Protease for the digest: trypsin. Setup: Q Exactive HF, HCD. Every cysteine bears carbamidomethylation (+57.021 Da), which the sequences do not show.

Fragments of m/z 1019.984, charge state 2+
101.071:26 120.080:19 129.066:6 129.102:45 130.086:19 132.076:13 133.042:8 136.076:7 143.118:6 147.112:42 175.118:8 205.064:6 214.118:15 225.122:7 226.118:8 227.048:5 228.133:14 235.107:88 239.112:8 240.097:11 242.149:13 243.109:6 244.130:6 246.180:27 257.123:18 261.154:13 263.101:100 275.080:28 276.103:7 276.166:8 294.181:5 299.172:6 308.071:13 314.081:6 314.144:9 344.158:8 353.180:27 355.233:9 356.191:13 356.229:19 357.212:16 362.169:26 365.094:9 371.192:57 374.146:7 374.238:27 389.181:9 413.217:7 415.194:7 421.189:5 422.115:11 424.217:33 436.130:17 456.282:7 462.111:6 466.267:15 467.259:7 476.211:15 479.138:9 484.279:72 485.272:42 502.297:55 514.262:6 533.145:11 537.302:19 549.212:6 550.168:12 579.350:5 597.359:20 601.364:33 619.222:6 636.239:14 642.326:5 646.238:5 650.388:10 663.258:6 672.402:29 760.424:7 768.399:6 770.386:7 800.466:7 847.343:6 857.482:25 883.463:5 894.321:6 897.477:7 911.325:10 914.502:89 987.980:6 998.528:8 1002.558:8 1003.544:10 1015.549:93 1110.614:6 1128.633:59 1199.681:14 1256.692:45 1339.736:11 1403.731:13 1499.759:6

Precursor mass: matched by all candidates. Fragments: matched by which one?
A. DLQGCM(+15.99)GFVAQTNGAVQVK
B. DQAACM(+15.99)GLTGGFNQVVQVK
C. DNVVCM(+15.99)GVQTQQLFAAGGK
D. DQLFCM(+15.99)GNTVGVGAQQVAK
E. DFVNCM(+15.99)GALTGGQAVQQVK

Answer: E
b and y ions matched to peaks: 5 for A, 3 for B, 2 for C, 3 for D and 17 for E.

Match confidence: high
Matched peaks:
* 101.07 = Imm-Q
* 120.08 = Imm-F
* 129.07 = int. GA
* 129.10 = y1-H2O
* 130.09 = y1-NH3
* 133.04 = Imm-C(cam)
* 147.11 = y1
* 205.06 = int. M(+15.99)G
* 214.12 = int. VN
* 228.13 = int. VQ
* 235.11 = a2
* 242.15 = int. GAL
* 243.11 = int. GGQ
* 246.18 = y2
* 257.12 = int. QQ
* 263.10 = b2
* 275.08 = int. NC
* 299.17 = int. QAV
* 308.07 = int. CM(+15.99)
* 314.14 = int. GGQA
* 344.16 = b3-H2O
* 356.19 = int. VQQ
* 356.23 = y3-H2O
* 357.21 = y3-NH3
* 362.17 = b3
* 365.09 = int. CM(+15.99)G
* 374.15 = int. VNC
* 374.24 = y3
* 389.18 = int. M(+15.99)GAL
* 422.12 = int. NCM(+15.99)
* 436.13 = int. CM(+15.99)GA
* 476.21 = b4
* 479.14 = int. NCM(+15.99)G
* 485.27 = y4-NH3
* 502.30 = y4
* 601.36 = y5
* 636.24 = b5
* 672.40 = y6
* 800.47 = y7
* 847.34 = b8-CH4SO
* 857.48 = y8
* 897.48 = y9-NH3
* 914.50 = y9
* 987.98 = precursor-CH4SO++
* 998.53 = y10-NH3
* 1015.55 = y10
* 1110.61 = y11-H2O
* 1128.63 = y11
* 1256.69 = y13
* 1339.74 = y14-CH4SO
* 1403.73 = y14
* 1499.76 = y15-CH4SO